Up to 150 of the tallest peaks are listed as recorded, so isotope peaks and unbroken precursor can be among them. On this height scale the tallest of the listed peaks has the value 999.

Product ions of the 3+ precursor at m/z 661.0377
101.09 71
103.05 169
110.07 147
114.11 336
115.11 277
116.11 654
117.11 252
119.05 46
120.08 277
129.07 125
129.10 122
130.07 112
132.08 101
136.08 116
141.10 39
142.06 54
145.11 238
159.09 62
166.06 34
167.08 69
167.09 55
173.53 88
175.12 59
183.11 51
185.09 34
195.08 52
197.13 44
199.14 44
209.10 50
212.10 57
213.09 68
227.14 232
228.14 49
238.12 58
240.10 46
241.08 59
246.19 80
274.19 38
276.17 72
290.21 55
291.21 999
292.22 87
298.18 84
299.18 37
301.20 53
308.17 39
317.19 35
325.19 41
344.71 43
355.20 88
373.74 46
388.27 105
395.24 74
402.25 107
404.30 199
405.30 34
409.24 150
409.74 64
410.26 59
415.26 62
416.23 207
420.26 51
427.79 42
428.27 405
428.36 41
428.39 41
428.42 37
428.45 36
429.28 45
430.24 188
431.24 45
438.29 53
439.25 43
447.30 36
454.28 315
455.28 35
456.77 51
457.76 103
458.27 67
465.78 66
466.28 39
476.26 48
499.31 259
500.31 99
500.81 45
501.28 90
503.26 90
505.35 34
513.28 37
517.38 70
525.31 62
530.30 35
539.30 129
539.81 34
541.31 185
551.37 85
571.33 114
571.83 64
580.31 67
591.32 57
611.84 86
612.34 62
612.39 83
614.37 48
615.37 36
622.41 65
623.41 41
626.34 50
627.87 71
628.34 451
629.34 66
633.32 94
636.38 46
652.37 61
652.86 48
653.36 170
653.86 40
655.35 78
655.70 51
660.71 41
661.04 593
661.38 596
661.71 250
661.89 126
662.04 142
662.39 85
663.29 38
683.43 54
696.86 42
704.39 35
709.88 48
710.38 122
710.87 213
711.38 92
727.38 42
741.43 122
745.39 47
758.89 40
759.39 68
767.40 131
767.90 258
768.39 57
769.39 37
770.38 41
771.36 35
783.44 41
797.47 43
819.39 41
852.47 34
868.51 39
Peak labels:
- y1, 175.12
- y4, 580.31
- y5, 727.38
- y11(2+), 783.44
- b2, 301.20
- b3, 416.23
- b4(2+), 344.71
- b5(2+), 409.24
- b6(2+), 457.76
- b8(2+), 571.33
- b9(2+), 627.87
- precursor(3+), 661.04
- immonium F, 120.08
- immonium Y, 136.08
- tag ion, 145.11
- reporter, 114.11
- reporter, 115.11
- reporter, 116.11
- reporter, 117.11
- b5(2+) isotope, 409.74
- b6(2+) isotope, 458.27
- b8(2+) isotope, 571.83
- precursor(3+) isotope, 661.38
- precursor(3+) 2nd isotope, 661.71
- precursor(3+) 3rd isotope, 662.04
Ranked matches:
1. [+144.1021]-GVDK[+144.1021]EPLNLFYIER: 90%
Elemental formula: C86[13C]6H145N21[15N]2O25
Matched intensity: 31%
Observed mass: 1980.091 Da
Order taken from the database: G1-V2, L7-N8, Y11-E13

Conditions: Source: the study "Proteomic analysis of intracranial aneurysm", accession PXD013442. In terms of species, the sample is from Homo sapiens. The study examines the proteomic basis of intracranial aneurysm formation, rupture and subsequent cerebral vasospasm. Pooled brain vessel tissue and serum from three patient subgroups with intracranial aneurysm and a control group without cerebrovascular disorder were compared by iTRAQ labelling, with each run holding all four groups. Sample details: material: brain vessel tissue; groups in itraq mix: control and three intracranial aneurysm subgroups (pooled). The peptides result from digestion with trypsin. Instrument: LTQ Orbitrap (fragmentation by HCD).